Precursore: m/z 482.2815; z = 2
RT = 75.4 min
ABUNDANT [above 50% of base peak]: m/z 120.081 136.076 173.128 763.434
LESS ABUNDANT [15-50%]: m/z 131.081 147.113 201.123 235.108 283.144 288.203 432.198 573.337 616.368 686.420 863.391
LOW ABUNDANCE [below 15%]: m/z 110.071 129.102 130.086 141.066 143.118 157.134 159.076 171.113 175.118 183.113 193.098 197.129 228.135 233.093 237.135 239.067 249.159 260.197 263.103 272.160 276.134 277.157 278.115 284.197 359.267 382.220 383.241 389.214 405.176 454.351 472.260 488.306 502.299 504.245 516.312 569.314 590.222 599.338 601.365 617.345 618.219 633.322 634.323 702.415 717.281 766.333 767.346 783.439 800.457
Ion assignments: y1 (147.11), y2 (260.20), y3 (359.27), y4 (488.31), y5 (616.37), y6 (763.43), y6^2 (382.22), b2 (201.12), y1-18 (129.10), y1-17 (130.09), y5-17 (599.34), b2-18 (183.11), a2 (173.13), int FQE (405.18), int FQEV (504.25), immonium F (120.08)
Peptide: SLFQEVLK
Estimated confidence: confident
Molecular formula: C45H74N10O13; Precursor mass error: +4.9 ppm; Matched intensity: 40%; Organism: Rattus norvegicus

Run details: Species of origin: Rattus norvegicus. Recorded for this sample: strain: BXH6 recombinant inbred; material: liver; genotype: wild type. Peptides were produced with trypsin as the protease. Setup: Orbitrap Exploris 480, HCD.